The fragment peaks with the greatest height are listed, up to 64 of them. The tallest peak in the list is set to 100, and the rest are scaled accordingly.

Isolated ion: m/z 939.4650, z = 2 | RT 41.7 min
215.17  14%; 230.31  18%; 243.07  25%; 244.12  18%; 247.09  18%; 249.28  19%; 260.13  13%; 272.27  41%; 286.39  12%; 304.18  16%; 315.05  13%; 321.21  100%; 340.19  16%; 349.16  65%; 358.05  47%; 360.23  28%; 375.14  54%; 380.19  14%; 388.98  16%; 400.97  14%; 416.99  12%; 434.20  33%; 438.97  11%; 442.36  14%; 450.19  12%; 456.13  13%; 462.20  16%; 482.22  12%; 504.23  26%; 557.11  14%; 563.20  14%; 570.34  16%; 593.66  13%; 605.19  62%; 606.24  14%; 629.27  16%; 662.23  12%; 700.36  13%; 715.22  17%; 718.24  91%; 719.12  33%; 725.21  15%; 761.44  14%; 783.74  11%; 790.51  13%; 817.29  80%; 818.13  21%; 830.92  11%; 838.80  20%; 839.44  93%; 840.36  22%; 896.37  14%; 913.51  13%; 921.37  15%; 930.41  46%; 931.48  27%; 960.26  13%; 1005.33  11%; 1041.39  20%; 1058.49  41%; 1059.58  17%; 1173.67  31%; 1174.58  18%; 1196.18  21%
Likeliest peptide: GAGYIENDQLVLTEAER (prob. 99%)
PTMs: none; Calculated monoisotopic mass: 1876.9167 Da; Matched intensity: 39%; Cleavages seen: 10 of 16; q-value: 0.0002; Protein's organism: Bacillus subtilis; Precursor neutral mass: 1876.915 Da
Matched peaks:
- 304.18: y2
- 349.16: b4
- 375.14: y3
- 434.20: a5
- 462.20: b5
- 504.23: y4
- 563.20: a6
- 605.19: y5
- 606.24: y5 M+1
- 718.24: y6
- 719.12: y6 M+1
- 817.29: y7
- 818.13: y7 M+1
- 1058.49: y9
- 1059.58: y9 M+1
- 1173.67: y10
- 1174.58: y10 M+1

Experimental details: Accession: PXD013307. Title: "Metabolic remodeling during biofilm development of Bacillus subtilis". The biological source of the sample is Bacillus subtilis subsp. subtilis NCIB 3610 = ATCC 6051 = DSM 10. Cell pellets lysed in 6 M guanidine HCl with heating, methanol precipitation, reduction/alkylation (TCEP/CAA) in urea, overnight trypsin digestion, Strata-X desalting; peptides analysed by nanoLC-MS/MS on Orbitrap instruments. The proteins underwent trypsin digestion. Ions fragmented via HCD. Fragment tolerance: 0.5 m/z.